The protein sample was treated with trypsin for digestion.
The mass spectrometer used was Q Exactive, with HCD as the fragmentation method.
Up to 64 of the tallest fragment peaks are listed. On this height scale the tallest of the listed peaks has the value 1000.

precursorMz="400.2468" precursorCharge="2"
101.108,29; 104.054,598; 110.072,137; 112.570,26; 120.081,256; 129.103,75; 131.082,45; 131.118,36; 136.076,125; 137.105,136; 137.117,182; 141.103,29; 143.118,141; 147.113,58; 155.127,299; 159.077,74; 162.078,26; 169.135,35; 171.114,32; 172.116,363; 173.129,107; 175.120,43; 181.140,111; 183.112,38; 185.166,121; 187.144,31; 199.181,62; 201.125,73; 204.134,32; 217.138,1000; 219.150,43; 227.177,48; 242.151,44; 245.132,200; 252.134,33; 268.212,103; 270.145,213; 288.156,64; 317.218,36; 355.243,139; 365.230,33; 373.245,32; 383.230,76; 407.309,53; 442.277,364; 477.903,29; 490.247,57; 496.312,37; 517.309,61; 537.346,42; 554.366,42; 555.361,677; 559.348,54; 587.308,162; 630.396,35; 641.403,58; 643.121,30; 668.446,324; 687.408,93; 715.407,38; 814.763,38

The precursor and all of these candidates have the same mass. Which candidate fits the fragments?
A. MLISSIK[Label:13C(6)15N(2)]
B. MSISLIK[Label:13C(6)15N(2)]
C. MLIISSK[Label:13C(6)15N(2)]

A
How many b and y ions does each candidate match? 7 for A, 3 for B and 5 for C.

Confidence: firm
Peaks accounted for: Imm-M (104.054), y1-H2O (137.117), y1 (155.127), int IS-CO (173.129), int IS-H2O (183.112), int LI-CO (199.181), int IS (201.125), a2 (217.138), int LI (227.177), b2 (245.132), y2 (268.212), int ISS-H2O (270.145), int ISS (288.156), y3 (355.243), y4 (442.277), y5-H2O (537.346), y5 (555.361), y6 (668.446)